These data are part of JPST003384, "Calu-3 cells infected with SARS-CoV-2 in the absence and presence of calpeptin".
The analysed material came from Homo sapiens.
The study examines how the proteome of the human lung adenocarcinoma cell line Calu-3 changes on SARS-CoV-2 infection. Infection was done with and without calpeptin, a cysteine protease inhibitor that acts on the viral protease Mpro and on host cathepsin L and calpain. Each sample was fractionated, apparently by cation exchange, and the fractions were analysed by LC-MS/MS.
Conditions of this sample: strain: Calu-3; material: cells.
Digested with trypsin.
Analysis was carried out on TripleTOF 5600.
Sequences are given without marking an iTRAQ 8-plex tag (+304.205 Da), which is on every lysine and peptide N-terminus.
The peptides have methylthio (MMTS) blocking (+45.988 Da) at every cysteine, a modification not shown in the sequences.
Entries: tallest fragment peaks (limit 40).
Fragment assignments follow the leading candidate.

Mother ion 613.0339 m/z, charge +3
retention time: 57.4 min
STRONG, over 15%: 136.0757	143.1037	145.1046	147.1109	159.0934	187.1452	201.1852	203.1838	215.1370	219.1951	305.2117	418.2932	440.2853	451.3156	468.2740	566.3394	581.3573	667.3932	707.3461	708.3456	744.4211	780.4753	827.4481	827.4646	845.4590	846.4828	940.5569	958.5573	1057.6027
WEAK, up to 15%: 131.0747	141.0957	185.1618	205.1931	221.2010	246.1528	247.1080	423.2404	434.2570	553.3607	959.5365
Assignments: 136.0757 is immonium Y, 187.1452 is int(TL-CO), 215.1370 is int(TL), 305.2117 is cleaved tag, 440.2853 is a_1, 451.3156 is y_1, 468.2740 is b_1, 553.3607 is a_2, 566.3394 is y_2, 581.3573 is b_2, 667.3932 is y_3, 744.4211 is b_3, 780.4753 is y_4, 827.4646 is b_4-H2O, 845.4590 is b_4, 940.5569 is b_5-H2O, 958.5573 is b_5, 1057.6027 is b_6
Candidates, best first: {"YLYTLVITDK": 0.99}
PTMs: only the fixed ones
Formula: C73[13C]14H141N17[15N]2O23
Monoisotopic mass: 1836.0858 Da
Error: -3.2 ppm
Explained intensity: 62%
Bond coverage: 9 of 9
Organism: Homo sapiens